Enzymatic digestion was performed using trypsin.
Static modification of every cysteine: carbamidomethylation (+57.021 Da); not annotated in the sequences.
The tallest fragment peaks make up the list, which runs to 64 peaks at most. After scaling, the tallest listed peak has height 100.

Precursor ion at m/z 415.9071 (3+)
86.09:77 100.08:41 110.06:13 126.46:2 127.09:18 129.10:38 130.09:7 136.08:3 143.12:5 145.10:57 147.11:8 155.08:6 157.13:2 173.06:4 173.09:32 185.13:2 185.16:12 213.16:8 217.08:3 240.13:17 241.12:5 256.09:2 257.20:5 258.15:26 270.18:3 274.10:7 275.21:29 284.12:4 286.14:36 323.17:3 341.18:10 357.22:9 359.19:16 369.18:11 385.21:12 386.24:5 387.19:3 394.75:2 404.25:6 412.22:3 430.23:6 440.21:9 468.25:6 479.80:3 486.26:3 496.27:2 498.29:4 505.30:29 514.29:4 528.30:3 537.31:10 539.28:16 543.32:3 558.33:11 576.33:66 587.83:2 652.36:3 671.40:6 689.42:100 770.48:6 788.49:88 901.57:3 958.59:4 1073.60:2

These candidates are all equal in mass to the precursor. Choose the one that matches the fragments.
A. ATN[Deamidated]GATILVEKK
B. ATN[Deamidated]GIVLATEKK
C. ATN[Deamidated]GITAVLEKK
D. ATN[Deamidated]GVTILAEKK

B, sequence ATN[Deamidated]GIVLATEKK.

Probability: 99%
Identified fragments: 86.09 = L/I immonium | 129.10 = y1-H2O | 130.09 = y1-NH3 | 145.10 = a2 | 147.11 = y1 | 155.08 = b2-H2O | 157.13 = LA-CO internal | 173.06 = N[Deamidated]G internal | 173.09 = b2 | 185.13 = LA internal | 185.16 = IV-CO internal | 213.16 = IV internal | 217.08 = TN[Deamidated] internal | 240.13 = EK-H2O internal | 256.09 = TN[Deamidated]G-H2O internal | 257.20 = y2-H2O | 258.15 = EK internal | 270.18 = GIV internal | 274.10 = TN[Deamidated]G internal | 275.21 = y2 | 286.14 = N[Deamidated]GI internal | 341.18 = TEK-H2O internal | 359.19 = TEK internal | 385.21 = N[Deamidated]GIV internal | 386.24 = y3-H2O | 387.19 = TN[Deamidated]GI internal | 394.75 = y7++ | 404.25 = y3 | 430.23 = ATEK internal | 440.21 = b5-H2O | 479.80 = y9++ | 505.30 = y4 | 528.30 = y10-H2O++ | 537.31 = y10++ | 539.28 = b6-H2O | 558.33 = y5-H2O | 576.33 = y5 | 587.83 = y11++ | 652.36 = b7-H2O | 671.40 = y6-H2O | 689.42 = y6 | 770.48 = y7-H2O | 788.49 = y7 | 901.57 = y8 | 958.59 = y9